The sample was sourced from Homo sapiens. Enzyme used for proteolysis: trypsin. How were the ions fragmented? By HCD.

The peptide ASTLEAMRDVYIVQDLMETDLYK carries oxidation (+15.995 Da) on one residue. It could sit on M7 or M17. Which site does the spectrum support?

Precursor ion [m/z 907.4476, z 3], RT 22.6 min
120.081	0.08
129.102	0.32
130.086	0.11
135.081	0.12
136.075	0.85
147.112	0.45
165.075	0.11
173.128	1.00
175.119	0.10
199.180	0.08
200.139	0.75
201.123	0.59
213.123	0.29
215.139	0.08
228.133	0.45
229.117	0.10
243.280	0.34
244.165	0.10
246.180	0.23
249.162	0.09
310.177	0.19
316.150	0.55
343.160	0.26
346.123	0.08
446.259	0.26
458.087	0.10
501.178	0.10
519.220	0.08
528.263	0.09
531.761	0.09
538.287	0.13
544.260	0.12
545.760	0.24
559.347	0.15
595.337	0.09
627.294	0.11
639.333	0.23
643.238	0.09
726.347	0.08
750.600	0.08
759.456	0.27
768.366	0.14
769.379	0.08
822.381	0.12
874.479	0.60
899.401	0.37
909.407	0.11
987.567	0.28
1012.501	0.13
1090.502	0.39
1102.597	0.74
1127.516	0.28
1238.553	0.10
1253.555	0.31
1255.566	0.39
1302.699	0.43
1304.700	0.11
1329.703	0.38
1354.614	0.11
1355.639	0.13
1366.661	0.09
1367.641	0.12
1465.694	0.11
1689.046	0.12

Supporting ion data: y7 at 899.401, b10 at 1090.502 and y10 at 1255.566. Fit: M7, not M17. The modified site is M7, giving ASTLEAM(+15.99)RDVYIVQDLMETDLYK.

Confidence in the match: 99%
Assignments:
  129.102 y1-H2O
  130.086 y1-NH3
  136.075 Y immonium
  147.112 y1
  310.177 y2
  343.160 VQD internal
  346.123 ETD internal
  538.287 y4
  545.760 b10^2
  627.294 b11^2
  639.333 y5
  768.366 y6
  899.401 y7
  1012.501 y8
  1090.502 b10
  1127.516 y9
  1238.553 y10-NH3
  1255.566 y10
  1366.661 b12